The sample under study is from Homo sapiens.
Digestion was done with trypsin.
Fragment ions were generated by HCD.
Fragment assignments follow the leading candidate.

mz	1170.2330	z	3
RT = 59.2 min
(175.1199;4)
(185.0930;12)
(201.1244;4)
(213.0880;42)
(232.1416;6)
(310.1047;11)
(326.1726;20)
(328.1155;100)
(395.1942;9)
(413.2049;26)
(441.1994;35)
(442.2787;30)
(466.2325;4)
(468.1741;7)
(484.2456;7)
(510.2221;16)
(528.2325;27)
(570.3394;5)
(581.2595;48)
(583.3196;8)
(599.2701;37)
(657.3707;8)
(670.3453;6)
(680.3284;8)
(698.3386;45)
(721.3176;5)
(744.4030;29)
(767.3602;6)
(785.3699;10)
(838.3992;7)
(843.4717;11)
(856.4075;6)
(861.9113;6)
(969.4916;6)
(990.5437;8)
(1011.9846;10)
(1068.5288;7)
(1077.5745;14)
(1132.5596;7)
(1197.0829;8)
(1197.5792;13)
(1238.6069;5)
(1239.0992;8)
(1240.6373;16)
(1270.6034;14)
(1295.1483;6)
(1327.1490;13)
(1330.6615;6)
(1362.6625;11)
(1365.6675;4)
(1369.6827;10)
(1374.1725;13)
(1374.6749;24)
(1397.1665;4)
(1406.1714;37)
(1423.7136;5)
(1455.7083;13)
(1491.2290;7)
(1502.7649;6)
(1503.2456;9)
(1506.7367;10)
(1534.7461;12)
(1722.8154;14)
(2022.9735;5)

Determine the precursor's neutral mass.
3507.677 Da, from (m/z − 1.00728) × 3.

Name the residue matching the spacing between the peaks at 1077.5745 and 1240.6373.
The peaks are 163.0628 apart, matching tyrosine (Y) with residue mass 163.0633.

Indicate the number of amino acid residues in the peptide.
A total of 32 residues.

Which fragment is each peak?
328.12 is b_3, 581.26 is b_6-H2O, 698.34 is b_7, 213.09 is b_2, 1406.17 is y_25^2+, 599.27 is b_6, 441.20 is b_4, 442.28 is y_4, 744.40 is y_7, 528.23 is b_5, 413.20 is a_4, 1374.67 is y_25-CH4SO^2+ 13C, 326.17 is int. PDL, 510.22 is b_5-H2O, 1240.64 is y_11, 1722.82 is y_15, 1077.57 is y_10, 1270.60 is y_22^2+, 1197.58 is y_21^2+ 13C, 1374.17 is y_25-CH4SO^2+, 1455.71 is y_26^2+, 1327.15 is y_23^2+, 1534.75 is y_28^2+, 185.09 is a_2, 310.10 is b_3-H2O, 1362.66 is y_24^2+, 843.47 is y_8, 1011.98 is y_18^2+, 1506.74 is y_13, 1369.68 is y_12, 785.37 is b_8, 990.54 is y_9, 657.37 is y_6, 680.33 is b_7-H2O, 1197.08 is y_21^2+, 1068.53 is y_19^2+, 838.40 is b_9-H2O, 484.25 is int. PDLSA, 1491.23 is y_27^2+, 1132.56 is y_20^2+, 861.91 is y_15^2+, 232.14 is y_2, 969.49 is b_10, 767.36 is b_8-H2O, 670.35 is a_7, 1330.66 is y_24-CH4SO^2+, 856.41 is b_9, 1423.71 is y_26-CH4SO^2+, 570.34 is y_5, 2022.97 is y_18, 175.12 is y_1, 1397.17 is y_25-H2O^2+, 201.12 is int. LS

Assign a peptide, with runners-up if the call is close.
DPDLSAVSALM[Oxidation]EQINSVSEHEYSFVSSQPLGR
Assignment confidence: almost certain